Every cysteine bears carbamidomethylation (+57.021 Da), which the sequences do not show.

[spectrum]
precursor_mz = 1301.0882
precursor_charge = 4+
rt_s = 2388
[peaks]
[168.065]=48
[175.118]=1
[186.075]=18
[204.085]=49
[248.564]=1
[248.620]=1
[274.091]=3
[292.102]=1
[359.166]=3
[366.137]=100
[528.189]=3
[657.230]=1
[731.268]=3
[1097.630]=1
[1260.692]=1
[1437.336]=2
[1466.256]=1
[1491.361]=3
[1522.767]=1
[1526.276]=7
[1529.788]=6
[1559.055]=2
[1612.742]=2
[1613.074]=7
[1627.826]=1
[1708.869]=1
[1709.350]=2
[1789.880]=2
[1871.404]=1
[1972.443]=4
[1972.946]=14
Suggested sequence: RSDSVILNVLYGPDAPTISPLNTSYR, glycosylated (about 2353 Da of glycan, composition uncertain) - strong, 90%
Precursor neutral mass: 5200.324 Da
Fragment annotation:
ox HexHexNAc: 366.137
ox HexNAc: 204.085
ox HexNAc-2H2O: 168.065
ox HexNAc-H2O: 186.075
Y1^2: 1526.276
b14: 1529.788
ox Hex2HexNAc: 528.189
b3: 359.166
Y4^2: 1789.880
b11: 1260.692
Y2^2: 1627.826
b10: 1097.630
y1: 175.118

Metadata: Protein digestion was performed with trypsin. Fragmentation | HCD.